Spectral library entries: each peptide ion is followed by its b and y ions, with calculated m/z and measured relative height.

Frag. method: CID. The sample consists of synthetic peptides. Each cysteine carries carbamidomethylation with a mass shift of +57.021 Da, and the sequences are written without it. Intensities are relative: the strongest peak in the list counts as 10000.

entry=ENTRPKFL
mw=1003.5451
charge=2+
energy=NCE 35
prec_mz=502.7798
|m/z|INTENSITY|Annotation|
|:-:|:-:|:-:|
|244.093|208|b2|
|279.170|3542|y2|
|381.237|208|y6++|
|437.233|10000|b7++|
|438.259|1459|y7++|
|598.294|208|b5|
|660.419|417|y5|
|726.389|4375|b6|
|761.467|1250|y6|
|873.458|417|b7|

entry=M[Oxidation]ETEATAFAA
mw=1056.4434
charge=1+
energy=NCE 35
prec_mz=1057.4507
|m/z|INTENSITY|Annotation|
|:-:|:-:|:-:|
|378.133|119|b3|
|507.176|238|b4|
|551.282|357|y6|
|578.213|714|b5|
|679.260|1190|b6|
|680.325|238|y7|
|750.297|3809|b7|
|781.373|476|y8|
|897.366|8213|b8|
|910.415|238|y9|
|968.403|10000|b9|

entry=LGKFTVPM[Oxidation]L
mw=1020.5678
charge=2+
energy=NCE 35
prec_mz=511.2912
|m/z|INTENSITY|Annotation|
|:-:|:-:|:-:|
|279.137|300|y2|
|299.208|300|b3|
|372.226|200|b7++|
|376.190|10000|y3|
|446.276|4399|b4|
|454.749|300|y8++|
|475.258|1000|y4|
|547.324|900|b5|
|646.392|8701|b6|
|723.375|200|y6|
|743.445|200|b7|
|851.470|200|y7|
|890.480|400|b8|
|908.491|300|y8|

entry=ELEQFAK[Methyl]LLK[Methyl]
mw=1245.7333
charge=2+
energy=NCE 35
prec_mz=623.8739
|m/z|INTENSITY|Annotation|
|:-:|:-:|:-:|
|243.134|700|b2|
|274.213|1400|y2|
|372.177|400|b3|
|374.260|600|y6++|
|387.297|2100|y3|
|430.729|600|b7++|
|438.289|8101|y7++|
|500.235|500|b4|
|502.811|8901|y8++|
|529.407|2200|y4|
|559.353|10000|y9++|
|600.444|5098|y5|
|647.304|400|b5|
|718.341|600|b6|
|747.513|5698|y6|
|860.451|500|b7|
|875.571|4399|y7|
|973.535|2900|b8|
|1004.614|3999|y8|
|1086.619|6401|b9|
|1117.698|100|y9|

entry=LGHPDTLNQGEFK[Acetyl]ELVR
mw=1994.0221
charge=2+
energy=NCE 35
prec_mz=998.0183
|m/z|INTENSITY|Annotation|
|:-:|:-:|:-:|
|308.172|1801|b3|
|387.271|600|y3|
|516.314|800|y4|
|517.257|300|b10++|
|520.251|1300|b5|
|574.309|100|y9++|
|581.778|100|b11++|
|621.299|700|b6|
|631.330|100|y10++|
|686.420|1000|y5|
|687.872|400|y11++|
|734.383|1500|b7|
|738.396|200|y12++|
|740.365|200|b13++|
|795.910|200|y13++|
|804.886|300|b14++|
|833.488|2300|y6|
|844.436|8101|y14++|
|848.426|1100|b8|
|861.428|400|b15++|
|910.963|300|b16++|
|912.966|10000|y15++|
|941.476|1200|y16++|
|962.531|1100|y7|
|976.485|3701|b9|
|1019.552|3601|y8|
|1033.506|400|b10|
|1147.611|1500|y9|
|1162.549|900|b11|
|1261.654|4099|y10|
|1309.617|500|b12|
|1374.738|1300|y11|
|1475.785|3000|y12|
|1479.723|500|b13|
|1590.812|1100|y13|
|1608.765|600|b14|
|1687.865|5801|y14|
|1721.849|200|b15|
|1820.918|700|b16|

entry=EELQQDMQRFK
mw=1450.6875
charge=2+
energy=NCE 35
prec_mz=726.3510
|m/z|INTENSITY|Annotation|
|:-:|:-:|:-:|
|259.092|700|b2|
|294.181|700|y2|
|355.194|900|y5++|
|372.177|900|b3|
|412.708|100|y6++|
|450.282|2500|y3|
|476.737|600|y7++|
|500.235|300|b4|
|540.766|1400|y8++|
|578.341|2400|y4|
|579.764|1300|b9++|
|597.308|10000|y9++|
|628.294|400|b5|
|653.298|1100|b10++|
|661.830|2900|y10++|
|709.381|9199|y5|
|743.321|500|b6|
|824.408|4500|y6|
|874.361|300|b7|
|952.467|4900|y7|
|1002.420|500|b8|
|1080.526|1200|y8|
|1158.521|1200|b9|
|1193.609|600|y9|
|1305.589|1700|b10|

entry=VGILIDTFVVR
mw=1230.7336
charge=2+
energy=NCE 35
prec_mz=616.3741
|m/z|INTENSITY|Annotation|
|:-:|:-:|:-:|
|175.119|200|y1|
|270.181|2100|b3|
|274.187|1400|y2|
|368.703|200|y6++|
|373.256|2100|y3|
|383.265|3501|b4|
|425.245|200|y7++|
|481.787|6899|y8++|
|496.349|3799|b5|
|520.324|2900|y4|
|538.329|2300|y9++|
|566.840|1100|y10++|
|621.372|900|y5|
|712.424|900|b7|
|736.399|10000|y6|
|849.483|9702|y7|
|859.492|900|b8|
|958.561|1500|b9|
|962.567|4700|y8|
|1057.629|1300|b10|
|1075.651|300|y9|
|1132.672|200|y10|

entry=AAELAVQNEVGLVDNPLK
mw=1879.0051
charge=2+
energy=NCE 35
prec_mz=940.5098
|m/z|INTENSITY|Annotation|
|:-:|:-:|:-:|
|272.124|100|b3|
|357.250|1700|y3|
|385.208|500|b4|
|456.245|1600|b5|
|471.293|2000|y4|
|555.314|2300|b6|
|586.320|5298|y5|
|683.372|1200|b7|
|685.388|5298|y6|
|712.891|100|y13++|
|748.409|100|y14++|
|797.415|700|b8|
|798.472|2500|y7|
|804.951|1100|y15++|
|855.493|10000|y8|
|869.473|500|y16++|
|926.458|2000|b9|
|954.562|3899|y9|
|1025.526|3799|b10|
|1082.548|1100|b11|
|1083.604|2700|y10|
|1195.632|2900|b12|
|1197.647|5498|y11|
|1294.700|3301|b13|
|1325.706|4700|y12|
|1409.727|1100|b14|
|1424.774|3000|y13|
|1495.812|1300|y14|
|1523.770|1300|b15|
|1733.907|400|b17|

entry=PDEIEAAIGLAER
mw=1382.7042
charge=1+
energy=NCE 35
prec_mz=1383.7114
|m/z|INTENSITY|Annotation|
|:-:|:-:|:-:|
|455.214|200|b4|
|545.304|200|y5|
|584.256|100|b5|
|655.293|200|b6|
|658.388|100|y6|
|726.330|500|b7|
|729.425|200|y7|
|800.462|2800|y8|
|839.415|200|b8|
|896.436|300|b9|
|929.505|100|y9|
|1009.520|200|b10|
|1042.589|2200|y10|
|1080.557|100|b11|
|1171.632|10000|y11|
|1209.600|200|b12|
|1286.659|300|y12|

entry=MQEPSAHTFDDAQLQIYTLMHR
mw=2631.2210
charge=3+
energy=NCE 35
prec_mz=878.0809
|m/z|INTENSITY|Annotation|
|:-:|:-:|:-:|
|260.106|200|b2|
|312.178|300|y2|
|389.149|1000|b3|
|410.710|200|y6++|
|443.218|1100|y3|
|467.252|200|y7++|
|531.282|200|y8++|
|556.302|900|y4|
|587.824|700|y9++|
|630.253|100|b11++|
|644.271|200|b6|
|651.853|300|y10++|
|657.350|2300|y5|
|665.772|400|b12++|
|687.372|1100|y11++|
|729.801|1801|b13++|
|744.885|1400|y12++|
|781.330|600|b7|
|786.343|2900|b14++|
|802.398|500|y13++|
|820.413|6001|y6|
|850.373|2300|b15++|
|906.915|1200|b16++|
|926.457|1000|y15++|
|933.497|3301|y7|
|988.446|400|b17++|
|994.986|1700|y16++|
|1029.446|400|b9|
|1030.505|1000|y17++|
|1038.970|700|b18++|
|1061.556|3201|y8|
|1074.021|500|y18++|
|1095.512|500|b19++|
|1122.547|10000|y19++|
|1144.473|1000|b10|
|1161.032|100|b20++|
|1174.640|1100|y9|
|1187.068|2400|y20++|
|1229.562|1100|b21++|
|1251.098|200|y21++|
|1259.500|700|b11|
|1302.699|200|y10|
|1330.537|500|b12|
|1373.736|200|y11|
|1458.595|700|b13|
|1488.763|200|y12|
|1571.679|300|b14|
|1699.738|100|b15|

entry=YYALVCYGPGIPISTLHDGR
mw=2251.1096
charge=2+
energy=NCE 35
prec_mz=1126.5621
|m/z|INTENSITY|Annotation|
|:-:|:-:|:-:|
|347.167|100|y3|
|398.171|300|b3|
|484.226|400|y4|
|511.255|400|b4|
|554.809|200|y10++|
|597.310|300|y5|
|610.324|400|b5|
|631.846|300|y12++|
|660.357|100|y13++|
|698.358|400|y6|
|741.889|200|y14++|
|770.354|300|b6|
|785.390|1300|y7|
|821.904|400|y15++|
|871.438|400|y16++|
|898.474|100|y8|
|927.980|500|y17++|
|933.417|400|b7|
|953.482|100|b17++|
|963.499|900|y18++|
|990.439|600|b8|
|995.527|10000|y9|
|1010.995|100|b18++|
|1039.506|200|b19++|
|1045.030|300|y19++|
|1108.611|3601|y10|
|1144.513|200|b10|
|1165.632|300|y11|
|1257.597|2300|b11|
|1262.685|3301|y12|
|1319.707|3601|y13|
|1467.734|400|b13|
|1482.770|1801|y14|
|1642.801|2600|y15|
|1655.814|200|b15|
|1741.869|600|y16|
|1768.898|100|b16|
|1905.957|300|b17|

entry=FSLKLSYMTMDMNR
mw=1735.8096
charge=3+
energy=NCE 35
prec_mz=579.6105
|m/z|INTENSITY|Annotation|
|:-:|:-:|:-:|
|235.108|323|b2|
|289.162|968|y2|
|333.639|2258|y5++|
|348.192|323|b3|
|384.162|3872|y6++|
|420.202|2903|y3|
|449.683|2258|y7++|
|476.287|1290|b4|
|485.757|3225|b8++|
|531.214|1613|y8++|
|535.229|10000|y4|
|536.281|10000|b9++|
|574.730|1936|y9++|
|589.371|323|b5|
|601.801|1613|b10++|
|631.272|323|y10++|
|659.315|3547|b11++|
|666.270|4517|y5|
|676.403|1290|b6|
|695.320|968|y11++|
|724.835|645|b12++|
|751.862|1290|y12++|
|767.317|4839|y6|
|781.856|645|b13++|
|795.378|1613|y13++|
|839.466|2581|b7|
|898.358|1290|y7|
|970.507|2258|b8|
|1071.554|1290|b9|

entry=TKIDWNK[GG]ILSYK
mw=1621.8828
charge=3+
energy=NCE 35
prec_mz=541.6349
|m/z|INTENSITY|Annotation|
|:-:|:-:|:-:|
|199.108|200|y3++|
|229.634|200|b4++|
|230.150|1801|b2|
|310.176|1000|y2|
|312.192|300|y5++|
|322.674|100|b5++|
|343.234|900|b3|
|379.695|300|b6++|
|397.208|5898|y3|
|433.261|2000|y6++|
|458.261|4399|b4|
|490.282|1600|y7++|
|500.764|3701|b7++|
|510.292|10000|y4|
|557.306|1500|b8++|
|583.322|5298|y8++|
|613.848|2500|b9++|
|623.376|6602|y5|
|640.835|1899|y9++|
|644.340|1500|b5|
|657.364|1100|b10++|
|697.377|9800|y10++|
|738.896|900|b11++|
|758.383|900|b6|
|761.425|400|y11++|
|865.514|800|y6|
|979.557|200|y7|
|1000.521|400|b7|